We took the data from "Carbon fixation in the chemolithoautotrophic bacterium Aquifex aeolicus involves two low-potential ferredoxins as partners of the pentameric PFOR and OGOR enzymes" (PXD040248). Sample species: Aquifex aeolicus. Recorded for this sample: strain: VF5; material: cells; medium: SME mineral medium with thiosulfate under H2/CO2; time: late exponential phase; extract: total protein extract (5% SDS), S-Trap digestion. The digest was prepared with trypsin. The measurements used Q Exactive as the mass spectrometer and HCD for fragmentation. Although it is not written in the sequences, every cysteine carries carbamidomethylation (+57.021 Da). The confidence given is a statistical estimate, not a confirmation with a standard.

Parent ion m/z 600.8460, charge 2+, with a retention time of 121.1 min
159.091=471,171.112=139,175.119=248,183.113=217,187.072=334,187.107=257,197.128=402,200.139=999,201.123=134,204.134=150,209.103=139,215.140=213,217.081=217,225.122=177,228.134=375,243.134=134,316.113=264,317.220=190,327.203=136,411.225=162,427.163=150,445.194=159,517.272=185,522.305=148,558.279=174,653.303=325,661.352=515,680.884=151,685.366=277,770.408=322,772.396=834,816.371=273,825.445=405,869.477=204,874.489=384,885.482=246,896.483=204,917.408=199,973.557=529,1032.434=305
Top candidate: NLVDSEILLGK [fairly confident, 90%]
Mods: none
Chemical formula: C53H93N13O18
Intensity explained: 28%
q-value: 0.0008
From protein: Ribosomal protein uS12 methylthiotransferase RimO (rimO, O67016)
Species: Aquifex aeolicus
Order taken from the database: N1-L2, D4-L8, G10-K11
Fragment ions: [(187.11, "y2-NH3"), (200.14, "a2"), (204.13, "y2"), (228.13, "b2"), (317.22, "y3"), (327.20, "b3"), (445.19, "internal DSEI"), (874.49, "y8"), (973.56, "y9")]
Likely co-fragmented peptide: ADELSYLSFR/2 at m/z 600.80, with y1 175.12, b2 187.07, b3 316.11, y4 522.31, y5 685.37, y6 772.40, y7 885.48